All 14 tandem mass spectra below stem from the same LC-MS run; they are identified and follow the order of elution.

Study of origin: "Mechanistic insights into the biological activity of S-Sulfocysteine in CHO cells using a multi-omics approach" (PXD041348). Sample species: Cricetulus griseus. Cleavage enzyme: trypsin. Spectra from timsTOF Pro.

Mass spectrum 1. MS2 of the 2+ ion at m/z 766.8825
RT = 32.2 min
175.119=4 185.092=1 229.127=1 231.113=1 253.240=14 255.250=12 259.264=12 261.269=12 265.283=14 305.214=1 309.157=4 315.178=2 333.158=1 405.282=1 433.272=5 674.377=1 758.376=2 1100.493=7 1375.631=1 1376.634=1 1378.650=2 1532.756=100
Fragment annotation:
- y(1), 175.119
- y(11), 1100.493
- b(1), 433.272
- b(4), 674.377
- a(1), 405.282
- prec-NH3^2, 758.376
- prec, 1532.756
- whole tag, 305.214
Putative peptide: (tmtpro)-QPSGPGEQASDR
Certainty: probable
Error: -3.1 ppm | Neutral mass: 1531.750 Da | Order not fixed by the main ion series: P2-G4, P5-D11

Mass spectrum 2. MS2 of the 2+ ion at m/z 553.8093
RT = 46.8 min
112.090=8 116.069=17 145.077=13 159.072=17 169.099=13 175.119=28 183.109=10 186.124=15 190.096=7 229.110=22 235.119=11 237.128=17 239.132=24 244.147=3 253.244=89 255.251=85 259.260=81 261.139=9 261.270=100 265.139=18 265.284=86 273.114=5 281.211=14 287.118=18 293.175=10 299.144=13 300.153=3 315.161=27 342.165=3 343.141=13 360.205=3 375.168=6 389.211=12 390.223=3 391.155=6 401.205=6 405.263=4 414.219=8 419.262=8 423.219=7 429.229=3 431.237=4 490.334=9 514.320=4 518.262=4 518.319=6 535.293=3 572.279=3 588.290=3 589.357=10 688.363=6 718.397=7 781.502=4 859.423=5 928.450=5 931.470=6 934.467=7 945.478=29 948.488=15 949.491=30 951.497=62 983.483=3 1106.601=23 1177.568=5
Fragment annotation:
- y(1), 175.119
- y(3), 389.211
- y(4), 518.262
- y(6), 688.363
- b(1), 419.262
- b(2), 518.319
- b(3), 589.357
- b(4), 718.397
- y(2)-NH3, 273.114
- a(2), 490.334
- prec, 1106.601
Putative peptide: (tmtpro)-NVAEVDR
Certainty: probable
Error: -1.1 ppm | Neutral mass: 1105.604 Da | Order not fixed by the main ion series: V5-D6

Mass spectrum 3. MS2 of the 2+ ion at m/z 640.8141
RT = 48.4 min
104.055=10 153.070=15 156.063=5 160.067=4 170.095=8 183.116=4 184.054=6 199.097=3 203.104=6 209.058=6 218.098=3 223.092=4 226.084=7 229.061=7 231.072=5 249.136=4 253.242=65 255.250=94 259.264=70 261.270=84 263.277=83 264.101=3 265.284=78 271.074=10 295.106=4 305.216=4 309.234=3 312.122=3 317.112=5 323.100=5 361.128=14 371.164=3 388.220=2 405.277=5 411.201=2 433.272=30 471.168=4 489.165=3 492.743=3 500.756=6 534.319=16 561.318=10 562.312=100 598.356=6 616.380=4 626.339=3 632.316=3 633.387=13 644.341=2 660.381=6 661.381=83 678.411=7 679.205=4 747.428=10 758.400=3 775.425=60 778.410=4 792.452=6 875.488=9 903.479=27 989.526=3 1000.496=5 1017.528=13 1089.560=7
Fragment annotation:
- y(2), 264.101
- b(1), 433.272
- b(2), 562.312
- b(3), 661.381
- b(4), 775.425
- b(5), 903.479
- b(6), 1017.528
- b(4)-NH3, 758.400
- b(6)-NH3, 1000.496
- a(1), 405.277
- a(2), 534.319
- a(3), 633.387
- a(4), 747.428
- a(5), 875.488
- a(6), 989.526
- M immonium, 104.055
- whole tag, 305.216
Putative peptide: (tmtpro)-QEVNQNMN
Certainty: confident
Error: -1.2 ppm | Neutral mass: 1279.614 Da | Order not fixed by the main ion series: M7-N8

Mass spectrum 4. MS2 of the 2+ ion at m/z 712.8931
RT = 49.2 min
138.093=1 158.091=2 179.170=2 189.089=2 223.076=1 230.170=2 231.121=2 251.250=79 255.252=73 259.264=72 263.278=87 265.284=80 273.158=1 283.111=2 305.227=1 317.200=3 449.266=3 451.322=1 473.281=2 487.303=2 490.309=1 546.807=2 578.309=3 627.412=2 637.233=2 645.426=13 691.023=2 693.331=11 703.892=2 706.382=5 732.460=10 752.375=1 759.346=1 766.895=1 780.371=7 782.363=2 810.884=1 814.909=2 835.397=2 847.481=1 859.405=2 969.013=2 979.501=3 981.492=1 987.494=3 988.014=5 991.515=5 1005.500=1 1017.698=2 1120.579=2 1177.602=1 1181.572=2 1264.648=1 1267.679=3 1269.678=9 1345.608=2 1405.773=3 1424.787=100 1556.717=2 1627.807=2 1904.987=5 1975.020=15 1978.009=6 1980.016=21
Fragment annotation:
- y(1), 451.322
- y(3), 645.426
- y(4), 732.460
- y(5), 847.481
- b(2), 449.266
- b(3), 578.309
- b(4), 693.331
- b(5), 780.371
- y(3)-H2O, 627.412
- b(6)-H2O, 859.405
- a(5), 752.375
- prec-H2O^2, 703.892
- prec, 1424.787
Putative peptide: (tmtpro)-GSEDSPPK(tmtpro)
Certainty: probable
Error: -6.1 ppm | Neutral mass: 1423.772 Da | Order not fixed by the main ion series: G1-S2

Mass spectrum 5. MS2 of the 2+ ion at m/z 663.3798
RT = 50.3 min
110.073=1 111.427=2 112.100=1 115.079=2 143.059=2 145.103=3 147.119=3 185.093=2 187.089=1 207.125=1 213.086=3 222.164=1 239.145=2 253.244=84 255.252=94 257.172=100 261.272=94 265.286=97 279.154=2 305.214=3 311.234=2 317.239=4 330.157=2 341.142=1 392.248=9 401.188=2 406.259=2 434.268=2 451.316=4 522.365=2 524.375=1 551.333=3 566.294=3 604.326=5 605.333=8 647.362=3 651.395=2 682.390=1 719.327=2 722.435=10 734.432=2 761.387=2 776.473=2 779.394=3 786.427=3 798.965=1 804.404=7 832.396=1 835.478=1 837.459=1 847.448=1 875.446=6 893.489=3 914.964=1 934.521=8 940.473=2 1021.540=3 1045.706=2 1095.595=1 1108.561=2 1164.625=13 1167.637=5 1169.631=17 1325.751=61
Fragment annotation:
- y(1), 451.316
- y(2), 522.365
- y(3), 651.395
- y(4), 722.435
- y(5), 837.459
- y(6), 934.521
- b(1), 392.248
- b(3), 604.326
- b(5), 804.404
- b(6), 875.446
- a(6), 847.448
- prec, 1325.751
- whole tag, 305.214
Putative peptide: (tmtpro)-SPDAEAK(tmtpro)
Certainty: probable
Error: -2.5 ppm | Neutral mass: 1324.745 Da | Order not fixed by the main ion series: none

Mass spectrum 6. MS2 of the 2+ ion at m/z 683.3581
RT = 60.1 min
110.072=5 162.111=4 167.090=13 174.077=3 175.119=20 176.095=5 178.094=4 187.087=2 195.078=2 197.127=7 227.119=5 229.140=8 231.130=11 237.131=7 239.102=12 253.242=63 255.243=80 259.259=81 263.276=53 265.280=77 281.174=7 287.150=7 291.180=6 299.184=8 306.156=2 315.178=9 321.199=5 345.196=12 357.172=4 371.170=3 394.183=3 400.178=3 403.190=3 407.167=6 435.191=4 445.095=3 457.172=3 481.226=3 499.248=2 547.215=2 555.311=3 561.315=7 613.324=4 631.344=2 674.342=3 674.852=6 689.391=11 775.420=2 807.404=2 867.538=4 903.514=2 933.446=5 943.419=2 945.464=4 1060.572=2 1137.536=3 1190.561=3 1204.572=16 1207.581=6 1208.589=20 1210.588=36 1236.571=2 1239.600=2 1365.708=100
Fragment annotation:
- y(1), 175.119
- y(2), 306.156
- y(6)^2, 403.190
- y(7), 933.446
- b(3), 689.391
- b(6), 1060.572
- y(4)-NH3, 547.215
- prec-H2O^2, 674.342
- prec-NH3^2, 674.852
- prec, 1365.708
Putative peptide: (tmtpro)-QQQLEEMR
Certainty: probable
Error: -1.9 ppm | Neutral mass: 1364.702 Da | Order not fixed by the main ion series: L4-E6

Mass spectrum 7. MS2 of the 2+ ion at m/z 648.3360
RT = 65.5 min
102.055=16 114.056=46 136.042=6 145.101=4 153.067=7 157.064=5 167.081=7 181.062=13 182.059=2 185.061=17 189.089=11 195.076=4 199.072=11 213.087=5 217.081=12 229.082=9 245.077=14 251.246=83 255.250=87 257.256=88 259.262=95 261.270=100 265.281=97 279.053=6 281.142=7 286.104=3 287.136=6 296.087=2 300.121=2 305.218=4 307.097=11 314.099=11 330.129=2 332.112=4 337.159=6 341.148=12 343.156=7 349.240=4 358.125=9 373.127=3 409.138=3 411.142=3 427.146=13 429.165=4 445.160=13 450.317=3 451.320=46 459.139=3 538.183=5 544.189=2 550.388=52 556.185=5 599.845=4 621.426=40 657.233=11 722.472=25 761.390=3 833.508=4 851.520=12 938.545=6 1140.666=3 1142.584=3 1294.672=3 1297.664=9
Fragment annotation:
- y(1), 451.320
- y(2), 550.388
- y(3), 621.426
- y(4), 722.472
- y(5), 851.520
- y(6), 938.545
- b(1), 114.056
- b(2), 229.082
- b(3), 358.125
- b(4), 445.160
- y(5)-H2O, 833.508
- b(4)-H2O, 427.146
- b(5)-H2O, 556.185
- b(6)-H2O, 657.233
- a(3), 330.129
- int(DES-H2O), 314.099
- int(DES), 332.112
- E immonium, 102.055
Putative peptide: (ac)-ADESETAVK(tmtpro)
Certainty: confident
Error: -0.2 ppm | Neutral mass: 1294.657 Da | Order not fixed by the main ion series: none

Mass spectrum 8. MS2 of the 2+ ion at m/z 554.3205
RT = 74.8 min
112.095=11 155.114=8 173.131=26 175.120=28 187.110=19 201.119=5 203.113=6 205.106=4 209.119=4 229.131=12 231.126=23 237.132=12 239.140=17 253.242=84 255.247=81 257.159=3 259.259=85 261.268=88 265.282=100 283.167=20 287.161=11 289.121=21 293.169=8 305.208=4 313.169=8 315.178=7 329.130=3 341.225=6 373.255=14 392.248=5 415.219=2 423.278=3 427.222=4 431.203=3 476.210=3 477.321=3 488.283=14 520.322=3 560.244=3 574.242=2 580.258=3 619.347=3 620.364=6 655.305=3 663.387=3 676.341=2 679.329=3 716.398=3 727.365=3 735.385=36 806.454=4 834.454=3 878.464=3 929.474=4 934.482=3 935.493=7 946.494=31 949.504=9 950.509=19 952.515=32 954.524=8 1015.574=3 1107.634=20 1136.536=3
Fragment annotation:
- y(1), 175.120
- y(3), 373.255
- y(4), 488.283
- y(6), 716.398
- b(1), 392.248
- b(3), 620.364
- b(4), 735.385
- b(5), 834.454
- y(2)-NH3, 257.159
- prec, 1107.634
Putative peptide: (tmtpro)-SIDDVVR
Certainty: probable
Error: +0.7 ppm | Neutral mass: 1106.626 Da | Order not fixed by the main ion series: I2-D3

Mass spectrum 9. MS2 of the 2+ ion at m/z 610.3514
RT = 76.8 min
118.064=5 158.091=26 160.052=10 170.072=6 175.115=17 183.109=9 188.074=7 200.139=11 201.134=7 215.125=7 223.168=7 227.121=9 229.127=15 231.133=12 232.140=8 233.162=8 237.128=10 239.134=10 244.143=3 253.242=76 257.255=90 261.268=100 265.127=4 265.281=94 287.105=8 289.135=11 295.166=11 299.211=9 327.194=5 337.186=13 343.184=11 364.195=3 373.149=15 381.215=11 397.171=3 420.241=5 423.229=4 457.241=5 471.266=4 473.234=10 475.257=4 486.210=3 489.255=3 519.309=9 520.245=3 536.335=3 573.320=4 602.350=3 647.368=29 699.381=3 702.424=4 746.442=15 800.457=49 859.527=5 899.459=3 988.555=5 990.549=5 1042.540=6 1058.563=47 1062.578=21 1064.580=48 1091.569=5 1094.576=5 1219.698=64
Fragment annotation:
- y(2), 232.140
- y(7), 800.457
- b(1), 420.241
- b(2), 519.309
- b(3), 647.368
- b(4), 746.442
- b(5), 859.527
- b(6), 988.555
- y(1)-NH3, 158.091
- y(4)-NH3, 457.241
- y(4)-NH3^2, 229.127
- prec, 1219.698
Putative peptide: (tmtpro)-DVQVLEGR
Certainty: confident
Error: -0.9 ppm | Neutral mass: 1218.688 Da | Order not fixed by the main ion series: G7-R8

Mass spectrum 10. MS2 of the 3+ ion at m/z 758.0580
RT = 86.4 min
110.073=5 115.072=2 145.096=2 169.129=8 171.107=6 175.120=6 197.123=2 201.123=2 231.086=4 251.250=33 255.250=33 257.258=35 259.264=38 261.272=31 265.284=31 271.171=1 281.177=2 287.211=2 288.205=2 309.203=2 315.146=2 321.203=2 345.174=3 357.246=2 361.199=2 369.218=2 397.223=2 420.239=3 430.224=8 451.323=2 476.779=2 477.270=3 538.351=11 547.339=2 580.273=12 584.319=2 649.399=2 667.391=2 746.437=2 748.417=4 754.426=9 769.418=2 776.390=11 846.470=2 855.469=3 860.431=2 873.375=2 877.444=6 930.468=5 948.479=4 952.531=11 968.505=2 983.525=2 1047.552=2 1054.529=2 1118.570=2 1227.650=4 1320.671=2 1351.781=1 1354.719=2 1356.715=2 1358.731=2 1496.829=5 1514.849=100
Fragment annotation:
- y(1), 451.323
- y(2), 538.351
- y(3), 667.391
- y(4), 754.426
- y(5), 855.469
- y(6), 952.531
- b(1), 420.239
- b(2), 580.273
- b(4), 776.390
- b(5), 877.444
- b(6), 948.479
- b(7), 1047.552
- b(8), 1118.570
- b(6)-H2O, 930.468
Putative peptide: (tmtpro)-DC(cam)PVTAVASDPTSESK(tmtpro)
Certainty: confident
Error: -1.2 ppm | Neutral mass: 2271.152 Da | Order not fixed by the main ion series: P3-V4, S9-D10

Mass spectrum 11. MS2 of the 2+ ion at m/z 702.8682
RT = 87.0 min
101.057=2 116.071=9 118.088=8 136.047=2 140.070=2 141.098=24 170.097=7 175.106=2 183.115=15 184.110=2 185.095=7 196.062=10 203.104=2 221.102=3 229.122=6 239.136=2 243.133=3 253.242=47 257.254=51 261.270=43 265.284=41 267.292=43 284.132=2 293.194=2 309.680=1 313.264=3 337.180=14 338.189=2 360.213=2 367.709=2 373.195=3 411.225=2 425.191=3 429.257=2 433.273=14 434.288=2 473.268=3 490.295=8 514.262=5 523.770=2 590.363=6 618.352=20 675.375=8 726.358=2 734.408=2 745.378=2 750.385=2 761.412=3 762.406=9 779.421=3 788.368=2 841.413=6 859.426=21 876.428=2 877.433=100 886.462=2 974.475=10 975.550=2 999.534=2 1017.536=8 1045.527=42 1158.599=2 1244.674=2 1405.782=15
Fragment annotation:
- y(1), 118.088
- y(3), 360.213
- b(1), 433.273
- b(2), 490.295
- b(3), 618.352
- b(4), 675.375
- b(5), 762.406
- b(6), 877.433
- b(8), 1045.527
- b(9), 1158.599
- b(2)-NH3, 473.268
- b(5)-NH3, 745.378
- b(6)-H2O, 859.426
- a(3), 590.363
- a(5), 734.408
- int(PAIE), 411.225
Putative peptide: (tmtpro)-QGQGSDPAIEV
Certainty: confident
Error: +0.1 ppm | Neutral mass: 1403.722 Da | Order not fixed by the main ion series: P7-A8

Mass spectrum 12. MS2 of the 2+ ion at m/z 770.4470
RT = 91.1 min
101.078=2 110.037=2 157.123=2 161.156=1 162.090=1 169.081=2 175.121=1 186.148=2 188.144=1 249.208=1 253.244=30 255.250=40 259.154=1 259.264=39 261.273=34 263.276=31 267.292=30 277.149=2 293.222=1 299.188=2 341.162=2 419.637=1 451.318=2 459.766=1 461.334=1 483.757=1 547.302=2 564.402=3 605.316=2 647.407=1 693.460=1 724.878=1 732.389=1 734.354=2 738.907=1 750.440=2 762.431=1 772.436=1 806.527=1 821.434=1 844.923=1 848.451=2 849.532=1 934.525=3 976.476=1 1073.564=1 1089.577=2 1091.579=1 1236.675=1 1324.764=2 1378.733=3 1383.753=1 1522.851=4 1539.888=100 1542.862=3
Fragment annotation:
- y(1), 451.318
- y(2), 564.402
- y(3), 693.460
- y(4), 806.527
- b(3), 605.316
- b(4), 734.354
- b(6), 976.476
- b(7), 1089.577
- prec, 1539.888
Putative peptide: (tmtpro)-NADEIELK(tmtpro)
Certainty: probable
Error: -0.4 ppm | Neutral mass: 1538.879 Da | Order not fixed by the main ion series: N1-D3

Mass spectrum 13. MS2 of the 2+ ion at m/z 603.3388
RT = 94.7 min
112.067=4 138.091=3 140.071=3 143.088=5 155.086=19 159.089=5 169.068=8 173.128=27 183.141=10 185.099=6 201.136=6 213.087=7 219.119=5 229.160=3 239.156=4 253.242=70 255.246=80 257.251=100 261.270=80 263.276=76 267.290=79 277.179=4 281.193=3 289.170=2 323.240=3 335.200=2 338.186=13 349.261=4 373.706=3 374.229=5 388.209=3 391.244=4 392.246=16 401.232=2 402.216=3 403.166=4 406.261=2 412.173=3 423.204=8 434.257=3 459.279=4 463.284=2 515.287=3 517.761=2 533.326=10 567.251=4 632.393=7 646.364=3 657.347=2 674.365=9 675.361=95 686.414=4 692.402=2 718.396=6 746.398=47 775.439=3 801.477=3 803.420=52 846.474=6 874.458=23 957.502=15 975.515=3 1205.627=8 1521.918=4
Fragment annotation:
- b(1), 392.246
- b(4), 675.361
- b(5), 746.398
- b(6), 803.420
- b(7), 874.458
- b(4)-H2O, 657.347
- b(8)-H2O, 957.502
Putative peptide: (tmtpro)-SPDAAGATVL
Certainty: confident
Error: +0.5 ppm | Neutral mass: 1204.663 Da | Order not fixed by the main ion series: P2-A4, T8-L10

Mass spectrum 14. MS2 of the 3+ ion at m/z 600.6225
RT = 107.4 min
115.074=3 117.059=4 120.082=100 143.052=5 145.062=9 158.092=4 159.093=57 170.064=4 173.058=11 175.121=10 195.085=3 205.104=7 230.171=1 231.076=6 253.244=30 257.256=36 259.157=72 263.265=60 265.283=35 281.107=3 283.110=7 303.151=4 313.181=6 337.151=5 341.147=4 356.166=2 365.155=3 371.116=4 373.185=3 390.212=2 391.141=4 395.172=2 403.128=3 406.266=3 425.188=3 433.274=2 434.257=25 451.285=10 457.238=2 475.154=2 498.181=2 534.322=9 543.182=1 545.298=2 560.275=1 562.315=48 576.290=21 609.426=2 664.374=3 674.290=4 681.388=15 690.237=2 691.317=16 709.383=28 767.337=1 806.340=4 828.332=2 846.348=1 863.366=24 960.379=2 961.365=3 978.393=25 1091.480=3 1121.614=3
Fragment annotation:
- y(1), 175.121
- y(3), 390.212
- y(4), 576.290
- y(5), 691.317
- y(6), 806.340
- y(7), 863.366
- y(8), 978.393
- y(9), 1091.480
- b(1), 434.257
- b(2), 562.315
- b(3), 709.383
- y(1)-NH3, 158.092
- y(3)-NH3, 373.185
- y(5)-NH3, 674.290
- y(5)-H2O^2, 337.151
- y(7)-NH3, 846.348
- y(8)-H2O, 960.379
- y(8)-NH3, 961.365
- b(2)-NH3, 545.298
- a(1), 406.266
- a(2), 534.322
- a(3), 681.388
- int(DG-CO), 145.062
- int(DG), 173.058
- F immonium, 120.082
- W immonium, 159.093
Putative peptide: (tmtpro)-EQFLDGDDWTNR
Certainty: confident
Error: +0.5 ppm | Neutral mass: 1798.846 Da | Order not fixed by the main ion series: T10-N11